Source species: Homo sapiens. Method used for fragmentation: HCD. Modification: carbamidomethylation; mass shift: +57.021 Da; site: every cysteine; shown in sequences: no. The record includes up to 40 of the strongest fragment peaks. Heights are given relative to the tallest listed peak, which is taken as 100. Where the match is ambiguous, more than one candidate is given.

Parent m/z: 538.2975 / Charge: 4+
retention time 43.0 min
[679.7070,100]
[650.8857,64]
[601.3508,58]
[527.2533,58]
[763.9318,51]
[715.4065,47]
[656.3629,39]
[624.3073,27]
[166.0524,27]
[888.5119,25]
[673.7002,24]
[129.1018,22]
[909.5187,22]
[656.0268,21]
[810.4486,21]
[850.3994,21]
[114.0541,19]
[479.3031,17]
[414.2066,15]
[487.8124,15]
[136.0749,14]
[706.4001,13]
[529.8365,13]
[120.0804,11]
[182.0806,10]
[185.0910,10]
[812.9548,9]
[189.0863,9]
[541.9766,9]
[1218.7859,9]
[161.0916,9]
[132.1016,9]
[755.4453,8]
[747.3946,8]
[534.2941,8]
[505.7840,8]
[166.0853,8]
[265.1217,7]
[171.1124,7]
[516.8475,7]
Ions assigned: 114.0541 = b1, 132.1016 = y1, 185.0910 = b2, 414.2066 = int AARD, 527.2533 = b5, 541.9766 = y14+++, 601.3508 = y10++, 624.3073 = b6, 650.8857 = y11++, 656.0268 = y17+++, 656.3629 = y17+++ M+1, 679.7070 = y18+++, 706.4001 = y12-H2O++, 715.4065 = y12++, 763.9318 = y13++, 850.3994 = b8
Hits:
#1 (+42.01)-AAARDPPEVSLREATQRKL, strong, 90%
Modifications: acetylation on the N-terminus | Formula: C91H156N30O30 | Intensity explained: 64% | Protein's organism: Homo sapiens | Order not shown by the fragments: A3-D5, S10-K18